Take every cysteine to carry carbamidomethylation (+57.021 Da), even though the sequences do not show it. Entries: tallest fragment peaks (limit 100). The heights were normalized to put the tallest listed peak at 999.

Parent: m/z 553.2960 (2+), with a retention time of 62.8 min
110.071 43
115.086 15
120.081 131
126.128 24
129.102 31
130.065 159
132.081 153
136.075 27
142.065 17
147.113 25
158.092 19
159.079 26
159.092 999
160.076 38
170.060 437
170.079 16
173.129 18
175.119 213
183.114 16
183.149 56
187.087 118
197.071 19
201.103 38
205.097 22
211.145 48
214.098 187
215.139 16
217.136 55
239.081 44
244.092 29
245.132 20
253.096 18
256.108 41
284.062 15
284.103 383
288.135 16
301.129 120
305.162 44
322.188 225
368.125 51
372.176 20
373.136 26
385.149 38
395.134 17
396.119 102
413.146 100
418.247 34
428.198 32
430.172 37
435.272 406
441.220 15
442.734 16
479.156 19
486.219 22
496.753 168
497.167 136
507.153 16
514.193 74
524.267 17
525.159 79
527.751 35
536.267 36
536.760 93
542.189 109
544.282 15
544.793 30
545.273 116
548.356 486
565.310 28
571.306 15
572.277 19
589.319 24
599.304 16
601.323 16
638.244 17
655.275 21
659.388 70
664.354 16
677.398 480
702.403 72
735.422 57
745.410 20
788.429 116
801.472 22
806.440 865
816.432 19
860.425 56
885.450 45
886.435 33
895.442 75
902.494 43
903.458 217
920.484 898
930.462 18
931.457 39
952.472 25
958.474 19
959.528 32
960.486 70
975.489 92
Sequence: LPCGIDKFR
Estimated confidence: 0.90
Other contenders: none close
Chemical formula: C49H80N14O13S
Theoretical neutral mass: 1104.5750 Da
Precursor error: +2.2 ppm
Matched intensity: 11%
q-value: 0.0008
Protein's organism: Mus musculus
Measured neutral mass: 1104.577 Da
Order not shown by the fragments: D6-K7
Peak annotations:
175.119 y1
322.188 y2
565.310 y4
735.422 y6
895.442 y7
496.753 y8++
211.145 b2
428.198 b4
158.092 y1-NH3
305.162 y2-NH3
183.149 a2
120.081 imm. F

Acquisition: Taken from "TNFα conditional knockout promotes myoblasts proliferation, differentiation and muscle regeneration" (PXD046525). Derived from Mus musculus. Cleaved with trypsin. Instrument: Orbitrap Exploris 480, HCD.